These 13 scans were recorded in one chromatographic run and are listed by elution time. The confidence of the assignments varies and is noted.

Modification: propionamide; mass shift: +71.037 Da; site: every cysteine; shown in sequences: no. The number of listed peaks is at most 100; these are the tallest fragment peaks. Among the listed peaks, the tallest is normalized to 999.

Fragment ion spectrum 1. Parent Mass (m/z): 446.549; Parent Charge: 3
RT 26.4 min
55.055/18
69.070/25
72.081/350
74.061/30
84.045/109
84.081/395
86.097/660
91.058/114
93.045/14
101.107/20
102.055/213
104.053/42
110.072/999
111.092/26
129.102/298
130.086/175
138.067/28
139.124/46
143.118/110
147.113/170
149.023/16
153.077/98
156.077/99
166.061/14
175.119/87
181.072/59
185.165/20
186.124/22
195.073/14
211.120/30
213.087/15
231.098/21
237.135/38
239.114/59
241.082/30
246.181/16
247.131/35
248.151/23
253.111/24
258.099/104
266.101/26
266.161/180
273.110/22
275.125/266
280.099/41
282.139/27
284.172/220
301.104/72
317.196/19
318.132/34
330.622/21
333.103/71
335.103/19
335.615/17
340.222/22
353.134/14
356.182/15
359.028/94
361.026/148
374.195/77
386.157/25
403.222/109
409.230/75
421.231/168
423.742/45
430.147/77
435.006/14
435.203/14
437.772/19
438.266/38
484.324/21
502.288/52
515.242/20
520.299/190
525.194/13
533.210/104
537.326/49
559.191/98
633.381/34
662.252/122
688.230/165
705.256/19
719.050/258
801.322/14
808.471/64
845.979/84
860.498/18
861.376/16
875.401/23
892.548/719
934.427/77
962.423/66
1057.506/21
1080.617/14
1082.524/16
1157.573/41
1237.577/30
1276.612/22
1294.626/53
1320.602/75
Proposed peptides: unknown

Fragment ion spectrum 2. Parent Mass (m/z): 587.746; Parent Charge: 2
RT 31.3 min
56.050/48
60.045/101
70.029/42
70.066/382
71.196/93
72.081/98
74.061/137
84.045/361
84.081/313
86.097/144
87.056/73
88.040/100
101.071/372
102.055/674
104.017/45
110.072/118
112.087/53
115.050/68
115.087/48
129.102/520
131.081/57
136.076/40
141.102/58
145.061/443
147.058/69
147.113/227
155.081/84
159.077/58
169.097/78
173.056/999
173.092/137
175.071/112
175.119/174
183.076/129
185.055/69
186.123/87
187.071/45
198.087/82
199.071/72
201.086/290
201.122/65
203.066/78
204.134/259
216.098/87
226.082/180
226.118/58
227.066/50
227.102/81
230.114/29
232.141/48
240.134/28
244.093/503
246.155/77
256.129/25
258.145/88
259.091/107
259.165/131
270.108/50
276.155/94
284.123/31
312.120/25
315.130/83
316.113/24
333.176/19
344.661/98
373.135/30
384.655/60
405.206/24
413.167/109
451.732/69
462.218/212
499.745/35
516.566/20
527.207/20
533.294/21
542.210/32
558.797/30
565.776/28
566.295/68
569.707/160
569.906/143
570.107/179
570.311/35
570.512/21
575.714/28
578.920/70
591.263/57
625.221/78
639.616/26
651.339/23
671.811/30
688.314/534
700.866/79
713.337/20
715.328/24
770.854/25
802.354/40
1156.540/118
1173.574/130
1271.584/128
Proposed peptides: {"(+43.01)-EAENPEGEEK": "fairly high"}
Modified residues: carbamylation on the N-terminus
Matched intensity: 51%
Protein match: Hepatoma-derived growth factor (HDGF, P51858)
Taxon: Homo sapiens
Order taken from the database: G7-E8
Assigned peaks: b1 173.06, Imm-E 102.06, y6 688.31, y1-H2O 129.10, b2 244.09, a1 145.06, Imm-P 70.07, Imm-E-H2O 84.05, Imm-K-NH3 84.08, y1 147.11, y4 462.22, b2-H2O 226.08, PEGE internal 413.17, y6 2+ 344.66, y2 276.16, y2-H2O 258.15, a2 216.10, AEN internal 315.13, Imm-N 87.06, y5 591.26, y7 802.35, PEGEE internal 542.21, PEG internal 284.12, b3 373.14, EGE internal 316.11

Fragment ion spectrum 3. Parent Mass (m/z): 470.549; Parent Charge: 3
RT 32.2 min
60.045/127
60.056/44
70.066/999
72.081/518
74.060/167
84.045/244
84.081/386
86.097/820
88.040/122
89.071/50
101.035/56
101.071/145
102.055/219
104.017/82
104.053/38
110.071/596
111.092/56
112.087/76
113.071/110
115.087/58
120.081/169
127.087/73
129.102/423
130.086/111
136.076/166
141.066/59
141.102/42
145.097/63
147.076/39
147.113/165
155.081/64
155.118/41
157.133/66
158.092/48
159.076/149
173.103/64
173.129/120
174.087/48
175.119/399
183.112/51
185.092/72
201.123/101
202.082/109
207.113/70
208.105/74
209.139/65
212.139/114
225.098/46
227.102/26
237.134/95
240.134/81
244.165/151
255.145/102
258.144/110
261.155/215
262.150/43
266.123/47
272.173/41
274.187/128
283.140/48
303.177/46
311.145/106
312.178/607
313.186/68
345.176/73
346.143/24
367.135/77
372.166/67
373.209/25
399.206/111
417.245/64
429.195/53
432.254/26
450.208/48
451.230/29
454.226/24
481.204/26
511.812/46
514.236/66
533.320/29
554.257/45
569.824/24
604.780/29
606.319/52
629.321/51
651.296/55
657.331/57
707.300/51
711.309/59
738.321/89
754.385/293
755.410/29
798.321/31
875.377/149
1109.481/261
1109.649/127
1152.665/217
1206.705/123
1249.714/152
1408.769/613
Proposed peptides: {"(+43.01)-GTVSFHSHSDHR": "very low"}
Assigned peaks: y2 312.18, Imm-H 110.07, Imm-V 72.08, y1 175.12, y9 1109.48, Imm-F 120.08, Imm-T 74.06, y7 875.38, Imm-S 60.05, Imm-D 88.04, b2 202.08, y6 738.32, Imm-R-NH3 112.09, SFH internal 372.17, y4 514.24, b1 101.04, y5 651.30, y7-H2O 2+ 429.20, y1-NH3 158.09, a2 174.09, b3-H2O 283.14, y10 2+ 604.78

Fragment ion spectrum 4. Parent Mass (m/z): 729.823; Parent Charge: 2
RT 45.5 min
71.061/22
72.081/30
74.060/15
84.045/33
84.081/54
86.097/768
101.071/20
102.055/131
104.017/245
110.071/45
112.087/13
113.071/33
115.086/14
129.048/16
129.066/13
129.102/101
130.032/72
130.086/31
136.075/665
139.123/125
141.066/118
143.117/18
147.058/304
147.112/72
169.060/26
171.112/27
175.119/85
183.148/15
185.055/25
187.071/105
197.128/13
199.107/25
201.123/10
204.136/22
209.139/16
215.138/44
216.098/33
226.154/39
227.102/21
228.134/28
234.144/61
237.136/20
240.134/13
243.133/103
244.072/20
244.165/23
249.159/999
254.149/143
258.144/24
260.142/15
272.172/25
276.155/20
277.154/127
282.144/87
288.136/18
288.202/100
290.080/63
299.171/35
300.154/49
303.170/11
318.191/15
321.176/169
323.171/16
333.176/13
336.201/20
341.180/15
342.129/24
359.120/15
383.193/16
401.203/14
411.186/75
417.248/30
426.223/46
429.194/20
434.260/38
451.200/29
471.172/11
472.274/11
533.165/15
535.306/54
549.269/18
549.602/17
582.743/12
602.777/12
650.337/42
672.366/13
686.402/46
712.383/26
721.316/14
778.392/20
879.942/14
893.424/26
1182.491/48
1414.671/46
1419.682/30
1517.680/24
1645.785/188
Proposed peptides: {"YICDN(+0.98)QDTISSK": "high"}
Modified residues: deamidation on N5
Matched intensity: 54%
Protein match: Albumin (ALB, P02769)
Taxon: Bos taurus
Order taken from the database: Y1-I2
Assigned peaks: a2 249.16, Imm-L/I 86.10, Imm-Y 136.08, y3 321.18, b2 277.15, y1-H2O 129.10, y1 147.11, CD internal 290.08, y2 234.14, y5 535.31, Imm-K-NH3 84.08, y10 1182.49, TI internal 215.14, y6 650.34, y4 434.26, Imm-Q-NH3 84.05, y1-NH3 130.09, b3 451.20, y8 893.42, y7 778.39, Imm-Q 101.07, IC internal 288.14, Imm-T 74.06, DN(+0.98)Q internal 359.12, CDN(+0.98)Q internal 533.17, IC-CO internal 260.14, p-NH3 2+ 721.32, TI-H2O internal 197.13, y10-H2O 2+ 582.74, IS internal 201.12

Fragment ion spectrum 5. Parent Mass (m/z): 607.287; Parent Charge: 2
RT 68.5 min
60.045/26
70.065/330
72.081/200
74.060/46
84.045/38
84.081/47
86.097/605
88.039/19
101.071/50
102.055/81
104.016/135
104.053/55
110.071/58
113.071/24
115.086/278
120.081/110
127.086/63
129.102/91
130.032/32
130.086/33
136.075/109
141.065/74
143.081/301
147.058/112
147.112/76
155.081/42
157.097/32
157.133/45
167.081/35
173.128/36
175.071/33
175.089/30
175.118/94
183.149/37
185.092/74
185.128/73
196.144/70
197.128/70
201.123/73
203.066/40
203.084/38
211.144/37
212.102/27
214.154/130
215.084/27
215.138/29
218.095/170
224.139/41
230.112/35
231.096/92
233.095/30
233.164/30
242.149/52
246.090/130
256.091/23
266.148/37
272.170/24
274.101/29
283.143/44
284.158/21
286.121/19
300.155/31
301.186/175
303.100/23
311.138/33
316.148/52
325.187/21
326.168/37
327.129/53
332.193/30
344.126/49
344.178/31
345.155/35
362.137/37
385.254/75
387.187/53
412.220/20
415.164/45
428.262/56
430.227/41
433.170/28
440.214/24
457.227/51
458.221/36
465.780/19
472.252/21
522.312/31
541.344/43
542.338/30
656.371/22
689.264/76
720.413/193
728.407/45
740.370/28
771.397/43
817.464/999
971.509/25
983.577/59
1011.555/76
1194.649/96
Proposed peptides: {"CAVEFNFGQK": "very low"}
Assigned peaks: Imm-V 72.08, a2 218.10, b2 246.09, a1 147.06, Imm-F 120.08, y1-H2O 129.10, Imm-E 102.06, y1 147.11, Imm-Q 101.07, Imm-K-NH3 84.08, Imm-E-H2O 84.05, b3 345.16, y1-NH3 130.09, y3 332.19, y6 740.37

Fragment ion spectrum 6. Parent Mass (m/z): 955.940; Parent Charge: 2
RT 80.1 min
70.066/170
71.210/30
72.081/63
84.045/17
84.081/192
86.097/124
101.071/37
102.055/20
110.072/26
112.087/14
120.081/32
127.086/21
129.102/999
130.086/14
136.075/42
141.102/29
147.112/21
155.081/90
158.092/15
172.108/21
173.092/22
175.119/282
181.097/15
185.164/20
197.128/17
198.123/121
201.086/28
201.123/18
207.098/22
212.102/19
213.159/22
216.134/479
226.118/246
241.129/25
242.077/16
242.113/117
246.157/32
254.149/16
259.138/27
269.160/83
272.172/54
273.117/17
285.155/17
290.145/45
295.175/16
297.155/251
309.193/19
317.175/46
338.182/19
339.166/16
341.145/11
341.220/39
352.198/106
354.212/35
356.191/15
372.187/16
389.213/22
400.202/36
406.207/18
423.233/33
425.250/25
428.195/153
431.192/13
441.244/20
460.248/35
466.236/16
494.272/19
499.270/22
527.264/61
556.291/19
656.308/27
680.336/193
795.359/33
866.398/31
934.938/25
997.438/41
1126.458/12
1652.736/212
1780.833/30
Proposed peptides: {"(+43.01)-SKPGAAMVEMADGYAVDR": "fairly high"}
Modified residues: carbamylation on the N-terminus
Matched intensity: 46%
Protein match: Heterogeneous nuclear ribonucleoprotein L (HNRNPL, P14866)
Taxon: Homo sapiens
Order taken from the database: G4-E9, G13-Y14
Assigned peaks: y1 175.12, PGAA internal 297.16, PGA internal 226.12, y16 1652.74, y6 680.34, Imm-K-NH3 84.08, Imm-P 70.07, PGAAM internal 428.20, b2-NH3 242.11, Imm-V 72.08, PGAAMV internal 527.26, y2 290.15, Imm-Y 136.08, y9 997.44, y4 460.25, KPGA internal 354.21, y7 795.36, y8 866.40, y17 1780.83, b2 259.14, b2-H2O 241.13, y3 389.21, Imm-E 102.06, b3-H2O 338.18, Imm-E-H2O 84.05, y2-NH3 273.12, b5-H2O 466.24, b3-NH3 339.17, y3-NH3 372.19, b3 356.19, y1-NH3 158.09, Imm-R-NH3 112.09, AMVE internal 431.19

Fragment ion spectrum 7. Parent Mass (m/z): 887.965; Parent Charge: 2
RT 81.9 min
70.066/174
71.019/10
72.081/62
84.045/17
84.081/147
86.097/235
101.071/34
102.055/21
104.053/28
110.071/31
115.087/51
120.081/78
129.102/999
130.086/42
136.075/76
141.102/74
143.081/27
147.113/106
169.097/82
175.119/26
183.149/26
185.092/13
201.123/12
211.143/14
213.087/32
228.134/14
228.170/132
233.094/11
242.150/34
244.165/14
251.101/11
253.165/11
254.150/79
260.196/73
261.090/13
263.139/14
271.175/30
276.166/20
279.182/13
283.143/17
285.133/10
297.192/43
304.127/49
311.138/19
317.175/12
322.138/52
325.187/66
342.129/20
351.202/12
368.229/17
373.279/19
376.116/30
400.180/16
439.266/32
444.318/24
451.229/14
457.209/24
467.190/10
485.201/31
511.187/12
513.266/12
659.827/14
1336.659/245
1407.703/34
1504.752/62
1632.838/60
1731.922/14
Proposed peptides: {"(+43.01)-VKPAPDETSFSEALLK": "fairly high"}
Modified residues: carbamylation on the N-terminus
Matched intensity: 74%
Protein match: Interleukin enhancer-binding factor 2 (ILF2, Q12905)
Taxon: Homo sapiens
Order taken from the database: P5-E12
Assigned peaks: y1-H2O 129.10, y12 1336.66, Imm-L/I 86.10, Imm-P 70.07, Imm-K-NH3 84.08, y1 147.11, b2-NH3 254.15, Imm-F 120.08, y2 260.20, y14 1504.75, Imm-V 72.08, y15 1632.84, SFS internal 322.14, a1 115.09, SFS-H2O internal 304.13, KPA internal 297.19, y1-NH3 130.09, y13 1407.70, b4 439.27, b2 271.18, b1 143.08, y4 444.32, Imm-E 102.06, PDE internal 342.13, y3 373.28, b3 368.23, Imm-E-H2O 84.05, y12-H2O 2+ 659.83, b3-NH3 351.20, b2-H2O 253.17

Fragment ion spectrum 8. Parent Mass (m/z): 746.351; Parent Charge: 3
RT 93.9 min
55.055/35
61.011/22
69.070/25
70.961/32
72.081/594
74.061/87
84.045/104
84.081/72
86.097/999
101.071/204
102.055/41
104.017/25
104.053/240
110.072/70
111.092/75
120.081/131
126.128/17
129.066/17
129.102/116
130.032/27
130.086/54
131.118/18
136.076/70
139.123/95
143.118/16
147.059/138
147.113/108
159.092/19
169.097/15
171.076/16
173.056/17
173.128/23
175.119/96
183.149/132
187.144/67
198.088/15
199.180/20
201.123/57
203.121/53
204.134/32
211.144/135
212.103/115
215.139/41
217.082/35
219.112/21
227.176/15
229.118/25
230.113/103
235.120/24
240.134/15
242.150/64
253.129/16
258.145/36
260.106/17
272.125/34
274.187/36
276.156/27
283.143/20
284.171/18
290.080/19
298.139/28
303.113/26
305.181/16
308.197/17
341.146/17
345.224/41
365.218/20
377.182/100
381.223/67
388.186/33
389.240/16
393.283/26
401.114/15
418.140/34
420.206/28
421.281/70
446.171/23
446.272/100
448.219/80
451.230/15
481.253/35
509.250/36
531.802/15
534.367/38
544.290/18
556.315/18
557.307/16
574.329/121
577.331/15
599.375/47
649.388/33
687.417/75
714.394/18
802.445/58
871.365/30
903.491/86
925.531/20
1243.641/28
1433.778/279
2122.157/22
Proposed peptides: {"GDVCQDCIQMVTDIQTAVR": "high"}
Modified residues: only the fixed ones
Matched intensity: 46%
Protein match: Prosaposin (PSAP, P07602)
Taxon: Homo sapiens
Cleavage: one end was not made by the enzyme
Order taken from the database: G1-D2, Q5-V11
Assigned peaks: Imm-L/I 86.10, Imm-V 72.08, Imm-M 104.05, Imm-Q 101.07, y5 574.33, Imm-Q-NH3 84.05, y4 446.27, y1 175.12, Imm-T 74.06, y8 903.49, y6 687.42, y7 802.45, y3 345.22, y2 274.19, b3 272.13, CQD internal 418.14, y11-H2O 1243.64, b4 446.17, y5-H2O 556.32, b2 173.06, y5-NH3 557.31

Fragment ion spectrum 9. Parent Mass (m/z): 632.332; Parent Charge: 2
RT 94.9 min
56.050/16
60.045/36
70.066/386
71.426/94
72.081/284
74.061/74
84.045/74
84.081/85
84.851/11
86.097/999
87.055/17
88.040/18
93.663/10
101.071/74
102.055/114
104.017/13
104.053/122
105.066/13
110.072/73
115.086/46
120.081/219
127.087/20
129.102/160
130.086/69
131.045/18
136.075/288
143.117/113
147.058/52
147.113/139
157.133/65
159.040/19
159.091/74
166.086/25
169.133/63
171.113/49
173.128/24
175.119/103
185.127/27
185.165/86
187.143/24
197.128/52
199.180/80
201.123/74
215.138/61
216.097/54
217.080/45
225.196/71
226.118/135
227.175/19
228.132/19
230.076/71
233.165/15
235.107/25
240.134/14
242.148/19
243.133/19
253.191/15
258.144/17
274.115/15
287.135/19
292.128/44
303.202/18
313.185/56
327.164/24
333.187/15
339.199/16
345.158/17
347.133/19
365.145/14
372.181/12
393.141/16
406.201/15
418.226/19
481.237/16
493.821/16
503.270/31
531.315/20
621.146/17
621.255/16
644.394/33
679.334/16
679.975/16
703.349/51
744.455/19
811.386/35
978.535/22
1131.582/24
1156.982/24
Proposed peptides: {"(+43.01)-DAYQVILDGVK": "medium"}
Assigned peaks: Imm-L/I 86.10, Imm-Y 136.08, Imm-V 72.08, y1-H2O 129.10, y1 147.11, Imm-K-NH3 84.08, Imm-Q 101.07, Imm-Q-NH3 84.05, b2 230.08, y1-NH3 130.09, y6 644.39, y5 531.32, b1 159.04, y4 418.23, Imm-D 88.04, a1 131.05, y3 303.20, b3 393.14, a3 365.15

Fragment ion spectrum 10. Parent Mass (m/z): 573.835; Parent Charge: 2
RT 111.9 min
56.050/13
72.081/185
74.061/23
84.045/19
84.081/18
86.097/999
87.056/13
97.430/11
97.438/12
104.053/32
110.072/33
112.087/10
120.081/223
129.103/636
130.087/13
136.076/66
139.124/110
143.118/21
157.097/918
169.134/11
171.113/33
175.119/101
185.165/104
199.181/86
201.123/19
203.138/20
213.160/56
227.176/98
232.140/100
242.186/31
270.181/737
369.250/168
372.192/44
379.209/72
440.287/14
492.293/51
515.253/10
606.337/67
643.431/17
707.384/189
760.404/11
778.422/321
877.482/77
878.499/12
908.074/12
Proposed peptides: {"(+43.01)-ILVATNLFGR": "fairly high"}
Modified residues: carbamylation on the N-terminus
Matched intensity: 89%
Order taken from the database: none
Assigned peaks: Imm-L/I 86.10, b1 157.10, b2 270.18, a1 129.10, y7 778.42, Imm-F 120.08, y6 707.38, Imm-V 72.08, b3 369.25, LV-CO internal 185.17, y1 175.12, y2 232.14, y8 877.48, y3 379.21, y5 606.34, LV internal 213.16, y4 492.29, VA internal 171.11, a2 242.19, Imm-T 74.06, VA-CO internal 143.12, b4 440.29, Imm-N 87.06, y7-H2O 760.40, Imm-R-NH3 112.09

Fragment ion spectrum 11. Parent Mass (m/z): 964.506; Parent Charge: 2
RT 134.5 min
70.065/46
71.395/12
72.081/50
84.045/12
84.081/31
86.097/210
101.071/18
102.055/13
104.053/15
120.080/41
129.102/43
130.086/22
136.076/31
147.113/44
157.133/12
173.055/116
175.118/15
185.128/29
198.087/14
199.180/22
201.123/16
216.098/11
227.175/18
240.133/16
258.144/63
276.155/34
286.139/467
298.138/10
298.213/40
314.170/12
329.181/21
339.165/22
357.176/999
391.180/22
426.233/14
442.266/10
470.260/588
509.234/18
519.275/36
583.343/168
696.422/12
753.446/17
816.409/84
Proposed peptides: {"(+43.01)-ELAILLGMLDPAEKDEK": "fairly high"}
Modified residues: carbamylation on the N-terminus
Matched intensity: 93%
Protein match: Peroxiredoxin-6 (PRDX6, P30041)
Taxon: Homo sapiens
Order taken from the database: M8-D10, P11-E13
Assigned peaks: b3 357.18, b4 470.26, b2 286.14, Imm-L/I 86.10, b5 583.34, b1 173.06, y7 816.41, a2 258.14, Imm-P 70.07, y1 147.11, y1-H2O 129.10, LAI internal 298.21, y4 519.28, y2 276.16, Imm-K-NH3 84.08, LA internal 185.13, y1-NH3 130.09, b3-H2O 339.17, IL-CO internal 199.18, y3 391.18, a3 329.18, IL internal 227.18, b7 753.45, Imm-M 104.05, PAEK internal 426.23, Imm-E 102.06, b6 696.42, LA-CO internal 157.13, Imm-E-H2O 84.05, a4 442.27, PAE internal 298.14

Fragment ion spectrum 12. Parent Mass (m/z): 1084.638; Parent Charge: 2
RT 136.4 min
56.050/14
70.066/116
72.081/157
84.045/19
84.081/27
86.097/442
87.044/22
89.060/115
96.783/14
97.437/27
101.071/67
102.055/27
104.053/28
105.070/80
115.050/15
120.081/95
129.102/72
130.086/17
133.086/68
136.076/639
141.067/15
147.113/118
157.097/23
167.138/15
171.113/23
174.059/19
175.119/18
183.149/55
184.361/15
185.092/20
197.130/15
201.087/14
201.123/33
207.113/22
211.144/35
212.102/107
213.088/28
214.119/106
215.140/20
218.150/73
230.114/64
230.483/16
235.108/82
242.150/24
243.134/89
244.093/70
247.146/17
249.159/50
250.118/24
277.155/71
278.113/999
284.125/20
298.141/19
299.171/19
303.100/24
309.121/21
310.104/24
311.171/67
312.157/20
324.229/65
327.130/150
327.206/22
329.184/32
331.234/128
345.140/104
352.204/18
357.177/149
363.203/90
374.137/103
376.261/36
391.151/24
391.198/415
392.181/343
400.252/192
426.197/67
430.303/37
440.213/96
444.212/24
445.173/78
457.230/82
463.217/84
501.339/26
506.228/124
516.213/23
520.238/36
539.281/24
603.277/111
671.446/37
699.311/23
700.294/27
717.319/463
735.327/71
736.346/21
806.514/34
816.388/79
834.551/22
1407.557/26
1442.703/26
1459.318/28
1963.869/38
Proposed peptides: {"(+43.01)-AYLDQTVVPILLQGLAVLAK": "fairly high"}
Modified residues: carbamylation on the N-terminus
Matched intensity: 71%
Protein match: Protein dpy-30 homolog (DPY30, Q9C005)
Taxon: Homo sapiens
Order taken from the database: Q5-T6, V7-Q13, G14-L15
Assigned peaks: b2 278.11, Imm-Y 136.08, b6-H2O 717.32, Imm-L/I 86.10, b3 391.20, YLD internal 392.18, Imm-V 72.08, DQT-H2O internal 327.13, LDQ internal 357.18, y3 331.23, b4 506.23, y1 147.11, Imm-P 70.07, QT-H2O internal 212.10, DQT internal 345.14, a3 363.20, b7-H2O 816.39, y2 218.15, y1-H2O 129.10, YL internal 277.16, b6 735.33, DQ internal 244.09, QTV-H2O internal 311.17, Imm-Q 101.07, PIL internal 324.23, QT internal 230.11, PI-CO internal 183.15, YL-CO internal 249.16, y4 430.30, y7 671.45, YLDQ internal 520.24, PI internal 211.14, y2-NH3 201.12, QTV internal 329.18, Imm-K-NH3 84.08, y5 501.34, DQTV internal 444.21, a2 250.12, LQ internal 242.15, GL internal 171.11, LQG internal 299.17, Imm-Q-NH3 84.05, y1-NH3 130.09, VP internal 197.13, b1 115.05

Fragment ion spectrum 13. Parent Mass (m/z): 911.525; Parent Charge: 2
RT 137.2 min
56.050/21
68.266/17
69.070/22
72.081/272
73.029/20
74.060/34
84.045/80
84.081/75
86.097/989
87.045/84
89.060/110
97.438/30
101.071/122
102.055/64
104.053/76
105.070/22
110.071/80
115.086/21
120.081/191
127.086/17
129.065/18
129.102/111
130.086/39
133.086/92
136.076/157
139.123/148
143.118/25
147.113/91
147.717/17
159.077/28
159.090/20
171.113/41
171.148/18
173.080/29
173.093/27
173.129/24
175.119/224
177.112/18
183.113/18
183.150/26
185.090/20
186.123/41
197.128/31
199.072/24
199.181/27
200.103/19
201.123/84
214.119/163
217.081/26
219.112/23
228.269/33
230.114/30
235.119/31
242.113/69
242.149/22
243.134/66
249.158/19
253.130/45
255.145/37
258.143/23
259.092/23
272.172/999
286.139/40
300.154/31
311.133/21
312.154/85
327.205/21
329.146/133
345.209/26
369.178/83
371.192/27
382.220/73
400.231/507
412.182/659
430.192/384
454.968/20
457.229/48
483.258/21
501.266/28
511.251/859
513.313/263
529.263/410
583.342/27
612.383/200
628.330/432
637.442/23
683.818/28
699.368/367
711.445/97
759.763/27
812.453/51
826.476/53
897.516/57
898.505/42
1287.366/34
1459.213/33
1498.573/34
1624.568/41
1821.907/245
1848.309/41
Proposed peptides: {"(+43.01)-GLDTVVALLADVVLQPR": "fairly high"}
Modified residues: carbamylation on the N-terminus
Matched intensity: 72%
Protein match: Mitochondrial-processing peptidase subunit alpha (PMPCA, Q10713)
Taxon: Homo sapiens
Order taken from the database: G1-L2
Assigned peaks: y2 272.17, Imm-L/I 86.10, b5-H2O 511.25, b4-H2O 412.18, y3 400.23, b6 628.33, b5 529.26, b4 430.19, b7 699.37, Imm-V 72.08, y4 513.31, y1 175.12, y5 612.38, b2 214.12, b3 329.15, Imm-Q 101.07, y6 711.45, TV internal 201.12, Imm-Q-NH3 84.05, y3-H2O 382.22, y8 897.52, y7 826.48, b8 812.45, VA internal 171.11, a2 186.12, ADV internal 286.14, y2-NH3 255.15, Imm-T 74.06, LAD internal 300.15, a5 501.27, DT internal 217.08, VA-CO internal 143.12, TV-CO internal 173.13, DT-H2O internal 199.07, LQ internal 242.15, b3-H2O 311.13, TV-H2O internal 183.11

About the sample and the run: Taxonomy: Homo sapiens. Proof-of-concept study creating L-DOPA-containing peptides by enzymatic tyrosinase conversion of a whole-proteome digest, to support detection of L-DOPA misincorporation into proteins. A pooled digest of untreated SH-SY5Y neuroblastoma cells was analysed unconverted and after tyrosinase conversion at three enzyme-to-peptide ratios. Cleaved with trypsin. The instrument in this experiment was Q Exactive.